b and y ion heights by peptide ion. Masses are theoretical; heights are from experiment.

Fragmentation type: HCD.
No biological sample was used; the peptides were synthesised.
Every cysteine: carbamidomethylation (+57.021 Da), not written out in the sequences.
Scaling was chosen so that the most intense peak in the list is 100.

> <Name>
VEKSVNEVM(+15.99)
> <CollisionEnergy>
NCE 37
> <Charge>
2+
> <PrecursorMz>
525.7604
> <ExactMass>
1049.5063
Product m/z,RelativeIntensity,assignment
166.053,100.0,y1
229.118,7.0,b2
265.122,13.0,y2
357.213,3.0,b3
393.703,2.0,b7^2
444.245,6.0,b4
543.314,3.0,b5
657.357,10.0,b6
786.399,12.0,b7
822.403,6.0,y7
885.468,2.0,b8
951.445,2.0,y8
END

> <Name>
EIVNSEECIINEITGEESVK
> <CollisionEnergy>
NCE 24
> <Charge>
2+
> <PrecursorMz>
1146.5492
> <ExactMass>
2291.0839
Product m/z,RelativeIntensity,assignment
147.113,12.2,y1
243.134,19.5,b2
333.213,19.5,y3
342.202,9.8,b3
456.245,14.6,b4
462.256,26.8,y4
543.277,14.6,b5
591.298,9.8,y5
648.320,51.2,y6
672.320,12.2,b6
749.368,65.9,y7
801.362,12.2,b7
862.452,34.2,y8
918.930,4.9,y16^2
961.393,14.6,b8
975.952,21.9,y17^2
991.494,24.4,y9
1025.486,31.7,y18^2
1074.477,29.3,b9
1105.537,100.0,y10
1187.561,24.4,b10
1218.621,90.2,y11
1301.604,4.9,b11
1331.705,29.3,y12
1430.647,17.1,b12
1491.736,41.5,y13
1543.731,9.8,b13
1620.779,31.7,y14
1749.821,12.2,y15
1830.843,4.9,b16
1836.853,19.5,y16
1950.896,14.6,y17
END

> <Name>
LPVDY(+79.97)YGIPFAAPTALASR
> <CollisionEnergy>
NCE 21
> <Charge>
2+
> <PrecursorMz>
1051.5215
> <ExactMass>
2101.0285
Product m/z,RelativeIntensity,assignment
262.151,1.0,y2
333.188,2.0,y3
446.272,2.0,y4
668.269,4.0,b5
715.410,17.0,y7
786.447,10.0,y8
831.332,8.0,b6
857.484,4.0,y9
888.354,8.0,b7
946.453,1.0,y17^2
994.979,4.0,y18^2
1001.438,76.0,b8
1101.605,100.0,y11
1214.689,2.0,y12
1271.711,9.0,y13
1316.596,5.0,b11
1387.633,9.0,b12
1434.774,3.0,y14
END

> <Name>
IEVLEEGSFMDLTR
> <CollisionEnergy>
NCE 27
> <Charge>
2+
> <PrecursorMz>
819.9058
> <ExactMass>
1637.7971
Product m/z,RelativeIntensity,assignment
175.119,6.0,y1
243.134,100.0,b2
276.167,7.0,y2
342.202,69.0,b3
389.251,10.0,y3
455.286,13.0,b4
504.278,11.0,y4
584.329,8.0,b5
592.766,3.0,y10^2
635.318,15.0,y5
649.308,4.0,y11^2
698.842,4.0,y12^2
713.372,4.0,b6
763.364,2.0,y13^2
770.393,2.0,b7
782.387,21.0,y6
857.425,2.0,b8
869.419,18.0,y7
926.440,76.0,y8
1055.483,66.0,y9
1184.525,81.0,y10
1297.609,58.0,y11
1396.678,27.0,y12
1525.720,3.0,y13
END

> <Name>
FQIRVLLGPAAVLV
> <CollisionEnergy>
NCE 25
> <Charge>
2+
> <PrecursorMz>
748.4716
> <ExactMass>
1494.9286
Product m/z,RelativeIntensity,assignment
231.170,23.0,y2
276.134,3.0,b2
330.239,2.0,y3
464.292,2.0,b8^2
512.819,7.0,b9^2
545.319,1.0,b4
548.337,50.0,b10^2
569.366,3.0,y6
583.856,100.0,b11^2
626.387,6.0,y7
633.390,38.0,b12^2
644.388,2.0,b5
689.932,6.0,b13^2
739.471,3.0,y8
757.472,7.0,b6
870.556,17.0,b7
927.577,7.0,b8
1095.667,5.0,b10
1166.704,16.0,b11
1265.773,17.0,b12
END

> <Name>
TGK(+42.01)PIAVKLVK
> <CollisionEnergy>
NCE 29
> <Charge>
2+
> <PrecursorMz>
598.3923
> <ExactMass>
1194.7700
Product m/z,RelativeIntensity,assignment
147.113,5.0,y1
159.076,2.0,b2
246.181,2.0,y2
329.182,52.0,b3
359.265,2.0,y3
426.235,1.0,b4
434.305,9.0,y8^2
475.805,1.0,b9^2
487.360,4.0,y4
519.358,16.0,y9^2
539.319,1.0,b5
547.868,4.0,y10^2
586.429,2.0,y5
610.356,1.0,b6
657.466,7.0,y6
709.424,2.0,b7
770.550,3.0,y7
867.603,100.0,y8
950.603,2.0,b9
1037.708,1.0,y9
1049.672,3.0,b10
END

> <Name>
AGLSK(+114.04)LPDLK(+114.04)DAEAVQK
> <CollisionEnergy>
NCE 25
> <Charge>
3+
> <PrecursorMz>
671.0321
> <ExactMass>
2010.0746
Product m/z,RelativeIntensity,assignment
129.066,3.0,b2
147.113,7.0,y1
242.150,12.0,b3
275.171,10.0,y2
329.182,7.0,b4
374.240,4.0,y3
445.277,8.0,y4
501.764,15.0,y8^2
558.306,22.0,y9^2
571.320,13.0,b5
574.320,6.0,y5
615.820,3.0,y10^2
626.356,10.0,b10^2
645.357,18.0,y6
664.346,100.0,y11^2
683.870,3.0,b11^2
684.404,45.0,b6
719.388,2.0,b12^2
720.888,42.0,y12^2
760.384,46.0,y7
781.457,1.0,b7
783.910,3.0,b13^2
819.428,4.0,b14^2
841.957,27.0,y13^2
868.963,4.0,b15^2
885.473,73.0,y14^2
896.484,10.0,b8
932.992,2.0,b16^2
942.015,8.0,y15^2
970.526,8.0,y16^2
1002.521,9.0,y8
1009.568,9.0,b9
1115.605,3.0,y9
1230.632,2.0,y10
1327.685,16.0,y11
1440.769,2.0,y12
END

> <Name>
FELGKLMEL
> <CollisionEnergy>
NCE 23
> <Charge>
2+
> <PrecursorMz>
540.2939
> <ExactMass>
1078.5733
Product m/z,RelativeIntensity,assignment
132.102,13.0,y1
261.145,5.0,y2
277.118,78.0,b2
390.202,8.0,b3
392.185,2.0,y3
402.238,3.0,y7^2
466.760,1.0,y8^2
474.747,9.0,b8^2
505.269,1.0,y4
575.319,2.0,b5
633.364,2.0,y5
688.403,4.0,b6
690.385,33.0,y6
803.470,100.0,y7
819.443,14.0,b7
932.512,11.0,y8
948.486,21.0,b8
END

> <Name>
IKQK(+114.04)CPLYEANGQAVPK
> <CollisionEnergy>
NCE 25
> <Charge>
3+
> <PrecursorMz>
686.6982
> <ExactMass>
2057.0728
Product m/z,RelativeIntensity,assignment
147.113,11.0,y1
242.186,12.0,b2
244.166,100.0,y2
343.234,7.0,y3
392.719,5.0,y8^2
491.779,42.0,b7^2
538.772,7.0,y10^2
573.310,32.0,b8^2
599.351,20.0,y6
612.383,7.0,b4
637.832,27.0,b9^2
643.841,16.0,y12^2
673.350,15.0,b10^2
713.394,41.0,y7
772.413,25.0,b5
784.431,62.0,y8
844.925,8.0,y14^2
858.430,13.0,b14^2
907.965,23.0,b15^2
908.954,25.0,y15^2
913.474,76.0,y9
973.002,6.0,y16^2
982.550,22.0,b7
1076.537,71.0,y10
1286.674,6.0,y12
END